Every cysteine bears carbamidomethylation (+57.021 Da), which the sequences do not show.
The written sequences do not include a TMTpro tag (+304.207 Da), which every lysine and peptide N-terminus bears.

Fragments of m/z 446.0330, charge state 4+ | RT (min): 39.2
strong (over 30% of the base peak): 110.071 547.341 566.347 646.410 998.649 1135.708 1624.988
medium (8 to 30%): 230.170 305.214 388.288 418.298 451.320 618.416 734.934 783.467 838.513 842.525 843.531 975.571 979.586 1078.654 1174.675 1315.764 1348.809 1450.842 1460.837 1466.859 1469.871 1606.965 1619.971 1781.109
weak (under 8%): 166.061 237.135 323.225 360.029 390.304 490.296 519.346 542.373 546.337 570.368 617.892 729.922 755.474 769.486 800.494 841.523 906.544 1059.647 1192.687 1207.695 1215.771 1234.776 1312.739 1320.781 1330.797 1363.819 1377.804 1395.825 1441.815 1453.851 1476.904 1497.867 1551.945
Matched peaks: 451.320 y1 +K, 566.347 y2 +D, 998.649 y3 +K, 1135.708 y4 +H, 1234.776 y5 +V, 617.892 y5^2+, 1363.819 y6 +E, 418.298 b1 +L, 547.341 b2 +E, 646.410 b3 +V, 783.467 b4 +H, 1215.771 b5 +K, 1330.797 b6 +D, 390.304 a1, 519.346 a2, 618.416 a3, 755.474 a4, 1781.109 precursor, 237.135 int VH, 542.373 int HK-28, 570.368 int HK, 110.071 imm. H, 305.214 cleaved tag
Candidates:
  LEVHKDK: 99%
Theoretical neutral mass: 1780.1029 Da
Backbone bonds with an ion: 6 of 6
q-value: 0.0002
Order not shown by the fragments: none

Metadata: The sample was taken from Rattus norvegicus. Experimental condition: material: hippocampus; time: young adult (8 weeks old at start); tmt mix: ethanol gavage and water gavage rats; fraction: 10. Digestion: trypsin. Recorded on Q Exactive HF.